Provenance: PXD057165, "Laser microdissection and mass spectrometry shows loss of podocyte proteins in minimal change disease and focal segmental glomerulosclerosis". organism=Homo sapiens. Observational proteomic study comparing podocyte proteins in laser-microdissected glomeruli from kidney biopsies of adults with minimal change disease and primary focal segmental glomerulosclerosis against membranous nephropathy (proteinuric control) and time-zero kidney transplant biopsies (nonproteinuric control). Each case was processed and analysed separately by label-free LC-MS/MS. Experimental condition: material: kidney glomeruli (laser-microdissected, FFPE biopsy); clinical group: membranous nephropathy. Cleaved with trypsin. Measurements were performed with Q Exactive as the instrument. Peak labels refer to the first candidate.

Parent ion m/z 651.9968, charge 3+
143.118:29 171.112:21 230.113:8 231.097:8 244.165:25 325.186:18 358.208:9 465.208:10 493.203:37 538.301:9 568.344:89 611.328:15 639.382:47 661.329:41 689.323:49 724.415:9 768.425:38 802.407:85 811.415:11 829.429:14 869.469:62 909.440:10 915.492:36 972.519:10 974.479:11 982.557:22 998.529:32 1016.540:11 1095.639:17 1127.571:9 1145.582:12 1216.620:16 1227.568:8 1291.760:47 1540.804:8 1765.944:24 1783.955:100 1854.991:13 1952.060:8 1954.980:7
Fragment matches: 811.415 = b7-H2O; 829.429 = b7; 869.469 = y15^2
Potential peptides:
#1 TDLEK[Methyl]DIISDTSGDFRK, very low
#2 TDLE[Methyl]KDIISDTSGDFRK, very low
#3 TD[Methyl]LEKDIISDTSGDFRK, very low